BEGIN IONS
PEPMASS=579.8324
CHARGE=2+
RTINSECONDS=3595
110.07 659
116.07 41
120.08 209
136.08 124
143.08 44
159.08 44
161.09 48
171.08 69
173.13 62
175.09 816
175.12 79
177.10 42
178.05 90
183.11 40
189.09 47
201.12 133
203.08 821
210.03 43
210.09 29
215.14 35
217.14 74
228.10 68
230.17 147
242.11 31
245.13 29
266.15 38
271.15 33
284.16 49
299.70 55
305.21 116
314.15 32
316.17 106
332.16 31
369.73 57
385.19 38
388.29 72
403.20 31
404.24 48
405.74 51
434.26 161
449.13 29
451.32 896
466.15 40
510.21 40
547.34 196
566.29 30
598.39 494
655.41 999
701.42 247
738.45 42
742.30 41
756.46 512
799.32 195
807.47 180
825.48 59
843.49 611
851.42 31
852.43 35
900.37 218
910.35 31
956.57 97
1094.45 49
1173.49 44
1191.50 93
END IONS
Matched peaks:
mz,ion
451.32,y1+ +K[TMTpro]
598.39,y2+ +F
655.41,y3+ +G
756.46,y4+ +T
843.49,y5+ +S
956.57,y6+ +L
203.08,b2+ +AM
316.17,b3+ +L
403.20,b4+ +S
738.45,y4-H2O+
369.73,y4-H2O++
825.48,y5-H2O+
385.19,b4-H2O+
175.09,a2+
159.08,int TG
161.09,int ST-CO
171.08,int ST-H2O
173.13,int LS-CO
183.11,int LS-H2O
189.09,int ST
201.12,int LS
217.14,int ML-CO
245.13,int ML
314.15,int MLS-H2O
332.16,int MLS
120.08,immonium F
305.21,cleaved tag
Peptide candidates:
#1 AMLSTGFK[TMTpro] (99%)
Molecular formula: C46[13C]7H88N10[15N]2O14S
Cleavages seen: 6 of 7
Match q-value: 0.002
Precursor neutral mass: 1157.650 Da
Residues whose order the peaks leave open: A1-M2

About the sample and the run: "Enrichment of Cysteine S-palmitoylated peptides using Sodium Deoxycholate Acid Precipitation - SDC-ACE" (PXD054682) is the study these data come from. The study covers Acyrthosiphon pisum and Mus musculus. Sample conditions: material: tissue membrane protein fraction (pooled TMT mix of six tissues); tmt channels: kidney, heart, brain, liver, brown adipose tissue, white adipose tissue (2 replicates each), tissue mixture; extract: SDC-ACE enriched de-palmitoylated peptides; method: TMTpro labelling, high pH RP fractionation, Orbitrap Exploris 480, HCD; fraction: high pH fraction 05. The proteins underwent trypsin digestion. Fragmentation was done with HCD.